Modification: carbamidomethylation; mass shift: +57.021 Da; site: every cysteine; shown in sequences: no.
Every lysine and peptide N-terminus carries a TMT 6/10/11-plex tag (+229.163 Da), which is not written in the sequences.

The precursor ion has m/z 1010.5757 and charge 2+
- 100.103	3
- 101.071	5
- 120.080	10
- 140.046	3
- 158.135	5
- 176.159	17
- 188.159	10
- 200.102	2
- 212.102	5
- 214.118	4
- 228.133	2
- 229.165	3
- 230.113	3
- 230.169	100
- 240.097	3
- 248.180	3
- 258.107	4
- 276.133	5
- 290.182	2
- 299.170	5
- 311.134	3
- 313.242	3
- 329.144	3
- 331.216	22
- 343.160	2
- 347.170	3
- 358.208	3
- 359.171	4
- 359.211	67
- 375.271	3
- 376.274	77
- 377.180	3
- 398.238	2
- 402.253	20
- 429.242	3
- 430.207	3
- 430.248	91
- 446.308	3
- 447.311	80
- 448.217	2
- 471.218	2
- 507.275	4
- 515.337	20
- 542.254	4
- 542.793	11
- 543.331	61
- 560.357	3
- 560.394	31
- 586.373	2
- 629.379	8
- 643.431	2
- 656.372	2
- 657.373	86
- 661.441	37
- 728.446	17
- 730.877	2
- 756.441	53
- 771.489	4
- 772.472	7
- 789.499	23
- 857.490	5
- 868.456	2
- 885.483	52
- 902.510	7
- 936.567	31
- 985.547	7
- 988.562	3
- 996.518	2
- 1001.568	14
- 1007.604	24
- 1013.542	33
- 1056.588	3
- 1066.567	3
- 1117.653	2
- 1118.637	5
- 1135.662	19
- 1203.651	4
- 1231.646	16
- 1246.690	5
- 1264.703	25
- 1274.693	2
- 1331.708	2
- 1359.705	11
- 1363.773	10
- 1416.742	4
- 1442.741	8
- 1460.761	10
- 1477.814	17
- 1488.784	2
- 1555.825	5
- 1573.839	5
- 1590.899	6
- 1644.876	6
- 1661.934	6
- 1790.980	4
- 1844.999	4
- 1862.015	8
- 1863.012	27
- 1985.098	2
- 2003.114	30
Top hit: EAINVEQAFQTIAK
Estimated probability: 99%
Mods: only the fixed ones; Formula: C85[13C]8H152N20[15N]2O27; Calculated mass: 2019.1406 Da; Precursor mass error: -1.9 ppm; Intensity explained: 87%; Bond coverage: 13 of 13; Source protein: Rab7 (NEMVEDRAFT_v1g181611, A7RT62)
Interpreted peaks: 101.071 -> imm(Q), 120.080 -> imm(F), 200.102 -> internal-QA, 212.102 -> internal-QT-H2O, 214.118 -> internal-NV, 228.133 -> internal-IN, 230.113 -> internal-QT, 230.169 -> tag ion, 240.097 -> internal-EQ-H2O, 258.107 -> internal-EQ, 276.133 -> internal-FQ, 299.170 -> internal-AIN, 311.134 -> internal-EQA-H2O, 329.144 -> internal-EQA, 331.216 -> a1, 343.160 -> internal-NVE, 347.170 -> internal-QAF, 359.171 -> internal-FQT-H2O, 359.211 -> b1, 376.274 -> y1, 377.180 -> internal-FQT, 398.238 -> internal-AINV, 402.253 -> a2, 430.248 -> b2, 447.311 -> y2, 448.217 -> internal-AFQT, 471.218 -> internal-NVEQ, 515.337 -> a3, 543.331 -> b3, 560.394 -> y3, 629.379 -> a4, 643.431 -> y4-H2O, 657.373 -> b4, 661.441 -> y4, 728.446 -> a5, 756.441 -> b5, 771.489 -> y5-H2O, 772.472 -> y5-NH3, 789.499 -> y5, 857.490 -> a6, 868.456 -> b6-NH3, 885.483 -> b6, 936.567 -> y6, 985.547 -> a7, 996.518 -> b7-NH3, 1001.568 -> p-H2O²⁺, 1007.604 -> y7, 1013.542 -> b7, 1066.567 -> b8-H2O, 1117.653 -> y8-H2O, 1118.637 -> y8-NH3, 1135.662 -> y8, 1203.651 -> a9, 1231.646 -> b9, 1246.690 -> y9-H2O, 1264.703 -> y9, 1331.708 -> a10, 1359.705 -> b10, 1363.773 -> y10, 1442.741 -> b11-H2O, 1460.761 -> b11, 1477.814 -> y11, 1555.825 -> b12-H2O, 1573.839 -> b12, 1590.899 -> y12, 1644.876 -> b13, 1661.934 -> y13

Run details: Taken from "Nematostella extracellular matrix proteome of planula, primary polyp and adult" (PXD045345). Sampled organism(s): Nematostella vectensis. The peptides come from proteins digested with trypsin. The data come from Q Exactive.